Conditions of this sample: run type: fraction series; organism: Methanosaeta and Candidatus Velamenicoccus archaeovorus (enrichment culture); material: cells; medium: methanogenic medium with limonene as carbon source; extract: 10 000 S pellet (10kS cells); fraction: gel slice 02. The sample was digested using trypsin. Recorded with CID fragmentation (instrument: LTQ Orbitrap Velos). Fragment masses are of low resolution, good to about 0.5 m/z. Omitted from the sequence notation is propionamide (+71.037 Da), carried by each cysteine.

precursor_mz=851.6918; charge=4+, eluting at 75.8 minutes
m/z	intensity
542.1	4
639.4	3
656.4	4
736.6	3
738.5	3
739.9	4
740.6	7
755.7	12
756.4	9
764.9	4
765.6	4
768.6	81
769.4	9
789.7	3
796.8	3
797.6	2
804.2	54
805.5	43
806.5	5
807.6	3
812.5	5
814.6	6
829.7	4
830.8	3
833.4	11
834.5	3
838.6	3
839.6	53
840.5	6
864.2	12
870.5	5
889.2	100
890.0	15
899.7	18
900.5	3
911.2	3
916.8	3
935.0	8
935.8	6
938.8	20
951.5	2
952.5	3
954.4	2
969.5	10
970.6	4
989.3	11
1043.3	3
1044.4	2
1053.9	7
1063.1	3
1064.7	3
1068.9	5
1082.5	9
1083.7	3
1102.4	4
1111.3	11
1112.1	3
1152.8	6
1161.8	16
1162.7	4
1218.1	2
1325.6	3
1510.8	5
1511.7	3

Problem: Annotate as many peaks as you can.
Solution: y14^2 = 768.6, y15^2 = 804.2, y16^2 = 839.6, y17^2 = 889.2, y18^2 = 938.8, y19^2 = 989.3, y21^2 = 1111.3, y22^2 = 1161.8, y23^2 = 1218.1, b6 = 656.4, b8 = 870.5, b9 = 969.5, b10 = 1082.5, b16^2 = 864.2, b17^2 = 899.7, b18^2 = 935.0, b6-NH3 = 639.4, b7-NH3 = 738.5, b9-H2O = 951.5, b9-NH3 = 952.5, b10-H2O = 1064.7, b14-H2O = 1510.8, b10+i = 1083.7

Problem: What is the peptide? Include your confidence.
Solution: VTLDNIVDVITDETVVAAGEM[Oxidation]ITAEKAEALEK
Certainty: almost certain

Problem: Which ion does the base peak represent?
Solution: m/z 889.2 = y17^2; the last 17 residues (VAAGEMITAEKAEALEK), charge 2+.